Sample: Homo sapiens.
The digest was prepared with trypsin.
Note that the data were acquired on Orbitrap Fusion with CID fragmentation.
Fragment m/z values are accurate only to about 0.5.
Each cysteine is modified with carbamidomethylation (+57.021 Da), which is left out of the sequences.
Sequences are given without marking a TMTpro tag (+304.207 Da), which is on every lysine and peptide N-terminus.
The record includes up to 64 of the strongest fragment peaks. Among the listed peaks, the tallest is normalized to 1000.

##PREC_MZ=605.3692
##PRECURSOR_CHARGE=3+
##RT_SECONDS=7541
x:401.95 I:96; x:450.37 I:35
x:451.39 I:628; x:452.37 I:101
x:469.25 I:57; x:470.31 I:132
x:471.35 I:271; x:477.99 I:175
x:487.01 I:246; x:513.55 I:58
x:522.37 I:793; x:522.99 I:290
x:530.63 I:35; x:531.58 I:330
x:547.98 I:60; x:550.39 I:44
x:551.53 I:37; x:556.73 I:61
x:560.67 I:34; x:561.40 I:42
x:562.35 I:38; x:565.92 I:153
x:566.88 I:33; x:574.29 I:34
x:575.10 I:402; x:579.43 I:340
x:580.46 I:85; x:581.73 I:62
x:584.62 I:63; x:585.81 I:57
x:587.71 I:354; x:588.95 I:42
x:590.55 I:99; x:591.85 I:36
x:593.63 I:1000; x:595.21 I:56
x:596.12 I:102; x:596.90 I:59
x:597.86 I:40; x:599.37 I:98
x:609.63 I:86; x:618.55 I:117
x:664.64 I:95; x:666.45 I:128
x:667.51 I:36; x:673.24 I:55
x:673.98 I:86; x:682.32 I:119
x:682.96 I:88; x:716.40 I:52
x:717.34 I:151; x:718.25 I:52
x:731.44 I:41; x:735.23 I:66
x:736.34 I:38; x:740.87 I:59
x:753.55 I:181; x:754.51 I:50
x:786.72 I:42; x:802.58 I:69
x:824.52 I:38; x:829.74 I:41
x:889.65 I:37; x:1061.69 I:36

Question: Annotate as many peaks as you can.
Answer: 451.39 y1 +K, 579.43 y2 +Q, 666.45 y3 +S, 753.55 y4 +S, 824.52 y5 +A, 802.58 b5, 401.95 b5(2+), 889.65 b6 +S, 1061.69 b8 +TA, 531.58 b8(2+), 575.10 b9(2+) +S, 682.32 b11(2+) +SQ, 561.40 y2-H2O, 513.55 b2-H2O, 487.01 b7-H2O(2+), 522.37 b8-H2O(2+), 565.92 b9-H2O(2+), 609.63 b10-H2O(2+), 590.55 a3 or y9-NH3(2+), 618.55 b3 or b10(2+), 452.37 y1 13C, 580.46 y2 13C, 667.51 y3 13C, 754.51 y4 13C

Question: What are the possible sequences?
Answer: LLSLASTASSQK, 99%

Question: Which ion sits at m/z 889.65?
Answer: m/z 889.65 is identified as b6, representing the first 6 residues (LLSLAS), charge 1+.

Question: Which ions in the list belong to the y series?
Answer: y1, y2, y3, y4 and y5.

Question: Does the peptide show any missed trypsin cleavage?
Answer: Missed sites: 0.